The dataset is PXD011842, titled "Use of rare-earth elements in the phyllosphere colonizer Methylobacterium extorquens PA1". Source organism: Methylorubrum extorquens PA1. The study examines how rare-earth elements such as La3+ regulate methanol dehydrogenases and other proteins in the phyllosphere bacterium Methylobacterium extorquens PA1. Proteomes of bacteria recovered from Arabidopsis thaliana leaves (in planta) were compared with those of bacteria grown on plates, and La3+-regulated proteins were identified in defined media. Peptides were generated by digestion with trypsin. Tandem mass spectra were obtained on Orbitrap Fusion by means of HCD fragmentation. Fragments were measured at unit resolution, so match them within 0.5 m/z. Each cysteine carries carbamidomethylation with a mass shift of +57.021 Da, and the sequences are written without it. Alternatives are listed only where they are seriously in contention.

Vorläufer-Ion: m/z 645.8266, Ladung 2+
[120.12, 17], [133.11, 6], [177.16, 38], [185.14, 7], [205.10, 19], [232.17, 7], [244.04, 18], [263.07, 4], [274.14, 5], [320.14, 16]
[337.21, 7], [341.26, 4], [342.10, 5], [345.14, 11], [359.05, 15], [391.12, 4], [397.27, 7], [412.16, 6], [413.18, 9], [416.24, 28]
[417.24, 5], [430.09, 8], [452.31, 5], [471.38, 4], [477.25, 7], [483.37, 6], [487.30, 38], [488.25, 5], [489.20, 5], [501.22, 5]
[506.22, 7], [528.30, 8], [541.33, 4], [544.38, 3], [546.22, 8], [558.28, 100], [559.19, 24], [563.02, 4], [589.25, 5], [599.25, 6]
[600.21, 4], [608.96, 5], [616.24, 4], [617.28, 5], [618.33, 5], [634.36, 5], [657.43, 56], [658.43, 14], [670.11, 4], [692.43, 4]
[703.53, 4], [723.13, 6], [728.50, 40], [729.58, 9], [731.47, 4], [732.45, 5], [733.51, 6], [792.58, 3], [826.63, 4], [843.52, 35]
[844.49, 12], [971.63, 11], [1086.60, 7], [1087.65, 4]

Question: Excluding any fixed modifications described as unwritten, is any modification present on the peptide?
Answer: Nope.

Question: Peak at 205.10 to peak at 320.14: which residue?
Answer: The residue mass of aspartate (D) is 115.03, which matches the gap of 115.04.

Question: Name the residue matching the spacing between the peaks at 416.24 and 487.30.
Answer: Difference 71.06, in line with alanine (A) (residue mass 71.04).

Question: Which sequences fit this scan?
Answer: GFDQDAVAAALRG - confident, 99%

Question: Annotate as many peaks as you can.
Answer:
Imm-F: 120.12
a2: 177.16
b2: 205.10
y2: 232.17
b3: 320.14
y3: 345.14
y9-H2O 2+: 413.18
y4: 416.24
y4 isotope: 417.24
b4-H2O: 430.09
y5: 487.30
y5 isotope: 488.25
y6-NH3: 541.33
b5-NH3: 546.22
y6: 558.28
y6 isotope: 559.19
b6-H2O: 616.24
b6-NH3: 617.28
b6: 634.36
y7: 657.43
y7 isotope: 658.43
y8: 728.50
y8 isotope: 729.58
y9: 843.52
y9 isotope: 844.49
y10: 971.63
y11: 1086.60
y11 isotope: 1087.65

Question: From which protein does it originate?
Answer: Cobalamin biosynthesis protein CobW (cobW, A0AAX3WLI1), residues 332 to 344 (not unique: other genes encoding it, 1).

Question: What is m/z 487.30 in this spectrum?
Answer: That's y5 at m/z 487.30, in other words the last 5 residues (AALRG), charge 1+.